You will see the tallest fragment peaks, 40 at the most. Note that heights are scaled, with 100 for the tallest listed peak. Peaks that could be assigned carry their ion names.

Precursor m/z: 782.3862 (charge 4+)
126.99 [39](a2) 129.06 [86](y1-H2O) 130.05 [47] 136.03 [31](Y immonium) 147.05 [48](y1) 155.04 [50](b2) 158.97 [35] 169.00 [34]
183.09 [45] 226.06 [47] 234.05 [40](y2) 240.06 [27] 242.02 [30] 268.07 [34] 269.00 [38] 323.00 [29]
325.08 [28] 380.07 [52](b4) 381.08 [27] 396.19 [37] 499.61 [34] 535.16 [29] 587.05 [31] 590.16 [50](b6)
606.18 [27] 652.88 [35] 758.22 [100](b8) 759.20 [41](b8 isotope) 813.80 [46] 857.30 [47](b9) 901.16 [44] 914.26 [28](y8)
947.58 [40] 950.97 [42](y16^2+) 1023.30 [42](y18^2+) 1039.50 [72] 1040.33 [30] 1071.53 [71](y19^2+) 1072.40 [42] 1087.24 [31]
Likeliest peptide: GPPQPLPAVQPSGPINM[Oxidation]EETRPEGSYFSK
Reliability: 0.99
Competing matches: none
PTMs: oxidation on M17; Elemental formula: C138H212N36O45S; Monoisotopic mass: 3125.5128 Da; Intensity explained: 45%; Cleavages seen: 11 of 28; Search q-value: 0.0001; Source protein: PALM2-AKAP2 fusion protein (PALM2AKAP2, Q9Y2D5); Residues: 886-914; Observed mass: 3125.516 Da; Residues whose order the peaks leave open: G1-P2, P3-Q4, P5-L6, P7-A8, S12-G13, P14-R21, P22-F27

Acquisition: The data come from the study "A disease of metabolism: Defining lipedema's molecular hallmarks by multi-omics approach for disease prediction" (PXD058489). The specimen is from Homo sapiens. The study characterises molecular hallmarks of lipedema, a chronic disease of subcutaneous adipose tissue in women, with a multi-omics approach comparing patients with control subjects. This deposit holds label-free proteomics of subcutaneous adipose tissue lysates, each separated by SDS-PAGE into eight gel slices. The digest was prepared with trypsin. The mass spectrometer used for acquisition was Orbitrap Fusion Lumos. Expect fragment mass errors of up to 0.5 m/z.